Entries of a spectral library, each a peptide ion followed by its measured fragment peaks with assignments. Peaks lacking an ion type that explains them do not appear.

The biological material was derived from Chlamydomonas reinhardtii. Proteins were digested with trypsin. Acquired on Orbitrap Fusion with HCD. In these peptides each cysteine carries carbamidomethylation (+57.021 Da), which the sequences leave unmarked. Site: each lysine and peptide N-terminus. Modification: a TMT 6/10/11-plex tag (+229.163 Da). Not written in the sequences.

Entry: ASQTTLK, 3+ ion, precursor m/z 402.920
230.1706=19.6 (whole tag)
273.2128=5.1 (a1)
301.2077=17.6 (b1)
359.2503=2.4 (y1-NH3)
360.2453=6.8 (a2)
370.2295=9.0 (b2-H2O)
376.2761=100.0 (y1)
388.2399=37.4 (b2)
488.3004=13.6 (a3)
489.3615=75.0 (y2)
498.2881=4.6 (b3-H2O)
516.2991=41.1 (b3)
590.4114=21.3 (y3)
599.3366=20.1 (b4-H2O)
617.3473=13.5 (b4)
690.3995=2.5 (a5)
691.4615=3.6 (y4)
700.3846=8.3 (b5-H2O)
718.3953=4.8 (b5)
Estimated confidence: near certain

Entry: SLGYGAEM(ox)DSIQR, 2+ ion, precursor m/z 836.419
175.1193=3.5 (y1)
230.1705=3.9 (whole tag)
286.1514=1.8 (y2-NH3)
289.2080=1.2 (a1)
317.2025=4.4 (b1)
402.2921=1.6 (a2)
430.2878=2.5 (b2)
487.3112=2.5 (b3)
503.2945=11.7 (y4)
618.3242=1.2 (y5)
622.3784=3.2 (a4)
650.3734=2.6 (b4)
701.3585=1.8 (y6-CH4SO)
707.3943=2.2 (b5)
778.4305=3.2 (b6)
804.4166=100.0 (parent-CH4SO 2+)
827.4150=1.8 (parent-H2O 2+)
879.4768=1.8 (a7)
907.4736=4.1 (b7)
958.4611=2.6 (y9-CH4SO)
1105.5382=6.3 (b9-CH4SO)
1121.5188=1.5 (y10-CH4SO)
1169.5406=1.7 (b9)
1178.5474=4.2 (y11-CH4SO)
1192.5708=1.6 (b10-CH4SO)
1291.6272=2.0 (y12-CH4SO)
Estimated confidence: near certain

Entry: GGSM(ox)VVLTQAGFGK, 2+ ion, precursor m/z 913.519
230.1705=7.2 (whole tag)
287.1921=1.1 (b1)
376.2752=2.8 (y1)
403.2516=1.7 (a3)
431.2426=1.9 (b3)
433.2972=5.2 (y2)
514.2854=2.1 (b4-CH4SO)
578.2808=1.5 (b4)
580.3672=2.2 (y3)
613.3500=3.9 (b5-CH4SO)
637.3890=5.9 (y4)
649.3538=1.3 (a5)
677.3497=2.5 (b5)
708.4268=4.9 (y5)
712.4210=5.7 (b6-CH4SO)
776.4207=4.1 (b6)
819.4637=1.1 (y6-NH3)
825.5049=4.4 (b7-CH4SO)
836.4841=4.3 (y6)
881.5187=100.0 (parent-CH4SO 2+)
889.5016=2.4 (b7)
904.5101=1.6 (parent-H2O 2+)
905.0067=2.2 (parent-NH3 2+)
926.5590=2.3 (b8-CH4SO)
937.5330=7.1 (y7)
990.5539=1.5 (b8)
1050.6169=7.8 (y8)
1054.6134=2.3 (b9-CH4SO)
1125.6494=2.2 (b10-CH4SO)
1149.6887=4.0 (y9)
1182.6748=1.0 (b11-CH4SO)
1189.6393=1.2 (b10)
1248.7552=2.1 (y10)
Estimated confidence: near certain

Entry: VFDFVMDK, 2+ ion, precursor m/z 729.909
120.0811=9.3 (immonium F)
230.1705=94.5 (whole tag)
301.2442=35.1 (a1)
329.2389=52.4 (b1)
376.2761=92.9 (y1)
448.3110=4.2 (a2)
476.3068=17.1 (b2)
491.3040=18.8 (y2)
591.3354=100.0 (b3)
622.3447=39.4 (y3)
710.4092=5.5 (a4)
721.4138=29.7 (y4)
738.4040=34.5 (b4)
809.4820=6.9 (a5)
837.4728=33.7 (b5)
868.4825=60.6 (y5)
968.5134=13.7 (b6)
983.5109=19.6 (y6)
1083.5408=43.3 (b7)
1130.5775=47.7 (y7)
Estimated confidence: near certain